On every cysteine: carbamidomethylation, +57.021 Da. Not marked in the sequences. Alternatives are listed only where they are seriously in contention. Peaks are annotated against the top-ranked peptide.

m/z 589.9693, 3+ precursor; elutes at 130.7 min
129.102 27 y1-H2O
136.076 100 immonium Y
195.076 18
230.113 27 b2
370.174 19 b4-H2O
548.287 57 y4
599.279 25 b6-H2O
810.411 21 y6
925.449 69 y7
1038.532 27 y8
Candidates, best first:
- TQSAQTILDYVCQLK	90%
Modifications: only the fixed ones
Elemental formula: C76H126N20O26S
Monoisotopic mass: 1766.8873 Da
Backbone bonds with an ion: 5 of 14
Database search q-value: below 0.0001
From protein: FERM domain-containing protein (frm-4, H2KYZ7)
Protein positions: 48-62
Precursor neutral mass: 1766.886 Da
Order not fixed by the main ion series: T1-Q2, S3-I7, Y10-V11, C12-K15

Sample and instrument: The biological source of the sample is Caenorhabditis elegans. Experimental condition: material: whole animals, neuronal proteins labelled by TurboID; genotype: pan-neuronal pkc-1(A160E) gain of function; pan-neuronal TurboID; time: young adult; extract: streptavidin-enriched proteins, total peptides. The enzyme used for digestion was trypsin. Fragment spectra were generated by HCD and measured on Q Exactive HF.